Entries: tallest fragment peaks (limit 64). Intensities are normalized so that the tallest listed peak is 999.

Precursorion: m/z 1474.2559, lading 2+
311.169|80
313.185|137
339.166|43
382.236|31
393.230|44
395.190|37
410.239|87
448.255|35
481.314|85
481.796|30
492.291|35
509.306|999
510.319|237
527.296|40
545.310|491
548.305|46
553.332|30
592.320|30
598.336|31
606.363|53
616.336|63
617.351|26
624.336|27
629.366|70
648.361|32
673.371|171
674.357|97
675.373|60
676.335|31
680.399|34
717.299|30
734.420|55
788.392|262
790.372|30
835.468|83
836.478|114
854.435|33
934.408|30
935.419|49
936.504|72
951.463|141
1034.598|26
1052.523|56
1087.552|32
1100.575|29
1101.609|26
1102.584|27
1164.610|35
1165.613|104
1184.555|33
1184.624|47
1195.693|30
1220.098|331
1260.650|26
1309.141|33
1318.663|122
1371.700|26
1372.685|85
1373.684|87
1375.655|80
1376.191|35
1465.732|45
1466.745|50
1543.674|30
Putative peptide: VVNPVPQTTFTGENGLQLTYNGAPMLGK isolated at M+1 (probable)
Molecular formula: C131H208N34O41S; Calculated monoisotopic mass: 2945.4957 Da; Neutral mass: 2946.497 Da (M+1 peak); Order taken from the database: V1-N3, F10-T11, G12-Q17, L18-N21, G22-A23, M25-K28
Peaks accounted for:
  448.255 y4
  545.310 y5
  673.371 y7
  1164.610 y11
  313.185 b3
  410.239 b4
  509.306 b5
  606.363 b6
  734.420 b7
  835.468 b8
  936.504 b9
  1184.624 b11
  1260.650 y24-NH3^2
  1309.141 y25-NH3^2
  492.291 b5-NH3
  1466.745 b14-H2O
  481.314 a5
  311.169 int VNP
  624.336 int PVPQTT
  836.478 b8+i
  1165.613 y11+i

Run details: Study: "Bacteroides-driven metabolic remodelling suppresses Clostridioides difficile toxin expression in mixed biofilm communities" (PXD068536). Sampled organism(s): Phocaeicola dorei CL02T00C15. Sample conditions: strain: CL02T00C15; medium: SAB+ broth. Digestion of the proteins employed trypsin. Run on timsTOF Pro.